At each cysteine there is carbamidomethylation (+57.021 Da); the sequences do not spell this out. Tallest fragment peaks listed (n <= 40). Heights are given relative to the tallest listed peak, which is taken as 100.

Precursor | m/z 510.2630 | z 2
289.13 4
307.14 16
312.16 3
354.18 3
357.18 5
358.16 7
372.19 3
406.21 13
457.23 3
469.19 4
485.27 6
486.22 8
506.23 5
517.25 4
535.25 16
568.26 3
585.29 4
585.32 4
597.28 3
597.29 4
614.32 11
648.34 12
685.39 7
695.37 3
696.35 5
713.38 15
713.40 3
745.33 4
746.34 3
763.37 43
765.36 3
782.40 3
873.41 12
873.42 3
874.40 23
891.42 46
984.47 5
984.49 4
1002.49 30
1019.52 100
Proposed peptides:
#1 KQDIEVCK: 99%
PTMs: only the fixed ones | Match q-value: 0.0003 | Residues whose order the peaks leave open: none
Labelled peaks:
289.13 4 y2-H2O
307.14 16 y2
312.16 3 unassigned
354.18 3 b3-H2O
357.18 5 internal QDI
358.16 7 internal DIE
372.19 3 b3
406.21 13 y3
457.23 3 internal DIEV
469.19 4 unassigned
485.27 6 b4
486.22 8 internal QDIE
506.23 5 unassigned
517.25 4 y4-H2O
535.25 16 y4
568.26 3 unassigned
585.29 4 unassigned
585.32 4 unassigned
597.28 3 unassigned
597.29 4 b5-NH3
614.32 11 b5
648.34 12 y5
685.39 7 a6
695.37 3 b6-H2O
696.35 5 b6-NH3
713.38 15 b6
713.40 3 unassigned
745.33 4 unassigned
746.34 3 y6-NH3
763.37 43 y6
765.36 3 unassigned
782.40 3 unassigned
873.41 12 b7
873.42 3 unassigned
874.40 23 y7-NH3
891.42 46 y7
984.47 5 unassigned
984.49 4 unassigned
1002.49 30 unassigned
1019.52 100 precursor

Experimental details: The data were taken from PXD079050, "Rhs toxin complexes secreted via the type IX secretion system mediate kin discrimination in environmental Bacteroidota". The sample is from Chryseobacterium nematophagum. Sample details: material: culture supernatant (secreted proteins); time: overnight culture; extract: TCA precipitation. Protein cleavage by trypsin. Spectra from timsTOF HT.